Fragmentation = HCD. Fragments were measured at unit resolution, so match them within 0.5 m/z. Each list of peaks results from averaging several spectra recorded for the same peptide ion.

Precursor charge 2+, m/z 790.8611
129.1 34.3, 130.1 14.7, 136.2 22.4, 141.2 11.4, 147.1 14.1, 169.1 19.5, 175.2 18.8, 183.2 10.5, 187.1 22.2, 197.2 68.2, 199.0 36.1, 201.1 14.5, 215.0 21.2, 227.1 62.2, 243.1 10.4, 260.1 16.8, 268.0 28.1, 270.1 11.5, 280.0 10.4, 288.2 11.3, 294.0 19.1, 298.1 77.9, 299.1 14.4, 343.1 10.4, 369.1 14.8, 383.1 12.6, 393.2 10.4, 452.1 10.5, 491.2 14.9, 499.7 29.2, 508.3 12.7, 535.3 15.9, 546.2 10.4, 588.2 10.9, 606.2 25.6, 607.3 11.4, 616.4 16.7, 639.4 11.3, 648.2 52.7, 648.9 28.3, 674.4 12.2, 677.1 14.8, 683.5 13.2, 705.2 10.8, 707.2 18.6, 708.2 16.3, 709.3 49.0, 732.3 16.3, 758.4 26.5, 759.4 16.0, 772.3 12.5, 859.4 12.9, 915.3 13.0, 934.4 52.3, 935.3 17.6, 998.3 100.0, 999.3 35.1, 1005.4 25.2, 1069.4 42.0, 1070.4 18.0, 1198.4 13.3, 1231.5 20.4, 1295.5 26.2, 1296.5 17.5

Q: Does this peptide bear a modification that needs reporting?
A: Yes, it carries oxidation on M13.

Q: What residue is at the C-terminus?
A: K, lysine.

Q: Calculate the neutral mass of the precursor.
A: It is 1579.708 Da, since (m/z − 1.00728) × 2 gives that value.

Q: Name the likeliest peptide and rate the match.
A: ITAPEAPYDDDVM(+15.99)K, probability 99%

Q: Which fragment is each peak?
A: 129.1 [y1-H2O] | 147.1 [y1] | 187.1 [a2] | 197.2 [b2-H2O] | 215.0 [b2] | 268.0 [b3-H2O] | 294.0 [y2] | 383.1 [b4] | 393.2 [y3] | 499.7 [y8++] | 508.3 [y4] | 535.3 [y9++] | 606.2 [y5-NH3] | 607.3 [y5-NH3 isotope] | 648.2 [y11++] | 998.3 [y8] | 999.3 [y8 isotope] | 1069.4 [y9] | 1070.4 [y9 isotope] | 1198.4 [y10] | 1295.5 [y11] | 1296.5 [y11 isotope]

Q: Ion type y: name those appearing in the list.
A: y1, y2, y3, y4, y8, y9, y10 and y11.

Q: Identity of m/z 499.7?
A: At m/z 499.7 the ion is y8++, which denotes the last 8 residues (PYDDDVMK), charge 2+.

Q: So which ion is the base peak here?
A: m/z 998.3 is labelled y8, which refers to the last 8 residues (PYDDDVMK), charge 1+.